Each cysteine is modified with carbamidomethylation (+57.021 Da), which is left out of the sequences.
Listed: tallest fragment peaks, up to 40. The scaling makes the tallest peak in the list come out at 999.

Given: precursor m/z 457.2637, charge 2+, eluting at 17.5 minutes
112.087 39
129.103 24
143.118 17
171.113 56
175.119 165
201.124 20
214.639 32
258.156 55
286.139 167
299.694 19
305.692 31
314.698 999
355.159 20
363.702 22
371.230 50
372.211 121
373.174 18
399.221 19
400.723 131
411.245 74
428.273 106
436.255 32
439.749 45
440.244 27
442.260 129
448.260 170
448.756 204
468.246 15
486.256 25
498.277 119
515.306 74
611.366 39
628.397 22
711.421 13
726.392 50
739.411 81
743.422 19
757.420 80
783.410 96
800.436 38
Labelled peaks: 112.087 [imm R-NH3], 143.118 [a2], 171.113 [b2], 175.119 [y1], 201.124 [internal LS], 258.156 [y4²⁺], 286.139 [b3], 305.692 [y5-H2O²⁺], 314.698 [y5²⁺], 363.702 [y6-NH3²⁺], 371.230 [a4], 372.211 [y6²⁺], 373.174 [internal GDLS], 399.221 [b4], 400.723 [y7²⁺], 411.245 [y3-NH3], 428.273 [y3], 448.260 [precursor-H2O²⁺], 448.756 [precursor-NH3²⁺], 468.246 [b5-H2O], 486.256 [b5], 498.277 [y4-NH3], 515.306 [y4], 611.366 [y5-NH3], 726.392 [y6-NH3], 739.411 [b7], 743.422 [y6], 783.410 [y7-NH3], 800.436 [y7]
Call: LGDLSPRR (secure)
Formula: C38H68N14O12
Monoisotopic mass: 912.5141 Da
Precursor error: -1.4 ppm
Backbone bonds with an ion: 6 of 7
Precursor neutral mass: 912.513 Da
Residues whose order the peaks leave open: P6-R7

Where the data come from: Sample details: run type: standard. The experiment used HCD for fragmentation. Source: synthetic peptides.